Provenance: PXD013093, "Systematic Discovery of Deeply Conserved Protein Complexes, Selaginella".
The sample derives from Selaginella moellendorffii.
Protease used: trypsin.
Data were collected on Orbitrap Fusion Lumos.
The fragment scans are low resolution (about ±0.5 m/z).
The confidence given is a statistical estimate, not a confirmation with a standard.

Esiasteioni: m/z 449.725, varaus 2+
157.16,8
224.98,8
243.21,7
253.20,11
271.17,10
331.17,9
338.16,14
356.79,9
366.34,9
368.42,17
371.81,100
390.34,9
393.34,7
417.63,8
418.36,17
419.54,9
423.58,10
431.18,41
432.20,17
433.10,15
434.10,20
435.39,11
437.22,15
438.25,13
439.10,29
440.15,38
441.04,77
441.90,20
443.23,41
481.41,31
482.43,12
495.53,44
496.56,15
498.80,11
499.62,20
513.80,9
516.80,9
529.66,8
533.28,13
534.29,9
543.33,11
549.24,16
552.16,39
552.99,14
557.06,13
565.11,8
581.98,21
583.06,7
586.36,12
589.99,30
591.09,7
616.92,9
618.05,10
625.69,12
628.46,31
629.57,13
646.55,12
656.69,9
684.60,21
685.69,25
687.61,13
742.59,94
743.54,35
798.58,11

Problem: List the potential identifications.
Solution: GVNFDLPH
Reliability: 99%

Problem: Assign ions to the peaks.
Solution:
157.16: b2
243.21: a3
253.20: y2 or b3-H2O
271.17: b3
366.34: y3
371.81: y6++
418.36: b4
441.04: precursor-H2O++
481.41: y4
482.43: y4 isotope
533.28: b5
628.46: y5
629.57: y5 isotope
646.55: b6
742.59: y6

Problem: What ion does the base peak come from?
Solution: The ion at m/z 371.81 is y6++, corresponding to the last 6 residues (NFDLPH), charge 2+.

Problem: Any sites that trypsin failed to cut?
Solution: No site was missed.